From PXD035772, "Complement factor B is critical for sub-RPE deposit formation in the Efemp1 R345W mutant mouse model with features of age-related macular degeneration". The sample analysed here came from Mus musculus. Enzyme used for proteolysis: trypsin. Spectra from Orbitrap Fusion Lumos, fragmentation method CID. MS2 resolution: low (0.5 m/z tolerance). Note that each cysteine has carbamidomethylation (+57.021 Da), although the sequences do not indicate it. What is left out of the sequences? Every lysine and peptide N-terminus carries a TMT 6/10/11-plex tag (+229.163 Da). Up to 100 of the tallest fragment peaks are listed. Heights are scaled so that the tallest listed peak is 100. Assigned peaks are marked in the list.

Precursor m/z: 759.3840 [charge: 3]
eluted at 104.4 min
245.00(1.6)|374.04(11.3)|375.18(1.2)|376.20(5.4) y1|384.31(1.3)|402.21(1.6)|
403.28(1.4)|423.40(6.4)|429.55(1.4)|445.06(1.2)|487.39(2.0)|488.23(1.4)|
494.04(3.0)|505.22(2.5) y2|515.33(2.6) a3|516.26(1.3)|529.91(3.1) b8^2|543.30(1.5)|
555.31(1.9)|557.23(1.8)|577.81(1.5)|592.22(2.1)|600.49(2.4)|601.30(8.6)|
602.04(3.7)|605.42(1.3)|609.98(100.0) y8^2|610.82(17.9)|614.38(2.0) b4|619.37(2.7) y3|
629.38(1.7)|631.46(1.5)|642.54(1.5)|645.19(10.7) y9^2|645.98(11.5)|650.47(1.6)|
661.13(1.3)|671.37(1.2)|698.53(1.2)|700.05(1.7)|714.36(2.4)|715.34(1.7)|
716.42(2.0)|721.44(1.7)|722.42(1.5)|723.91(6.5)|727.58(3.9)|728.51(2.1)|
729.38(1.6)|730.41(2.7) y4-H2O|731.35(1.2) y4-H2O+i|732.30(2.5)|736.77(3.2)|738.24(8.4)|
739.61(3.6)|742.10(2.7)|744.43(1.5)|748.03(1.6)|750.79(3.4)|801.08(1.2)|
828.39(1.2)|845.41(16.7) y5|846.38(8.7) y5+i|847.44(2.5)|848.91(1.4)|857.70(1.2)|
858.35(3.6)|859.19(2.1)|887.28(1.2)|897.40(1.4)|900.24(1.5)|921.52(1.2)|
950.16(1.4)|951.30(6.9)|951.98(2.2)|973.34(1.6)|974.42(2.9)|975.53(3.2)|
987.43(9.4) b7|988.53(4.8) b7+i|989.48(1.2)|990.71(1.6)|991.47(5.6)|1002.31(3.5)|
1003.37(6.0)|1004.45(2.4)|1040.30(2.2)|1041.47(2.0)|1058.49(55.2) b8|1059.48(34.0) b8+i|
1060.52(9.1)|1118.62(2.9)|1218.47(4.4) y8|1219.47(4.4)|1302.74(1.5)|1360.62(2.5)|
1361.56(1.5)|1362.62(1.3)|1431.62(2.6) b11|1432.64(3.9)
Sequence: VTLADEEAPM[+15.9949]EPENEK - 99%
Modifications: oxidation on M10
Elemental formula: C91[13C]8H160N20[15N]2O36S
Calculated mass: 2275.1295 Da
Mass error: +0.3 ppm
Intensity explained: 53%
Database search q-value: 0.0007
Precursor neutral mass: 2275.130 Da
Residues the ladder does not order: V1-A4, D5-E7, P9-E11, P12-E13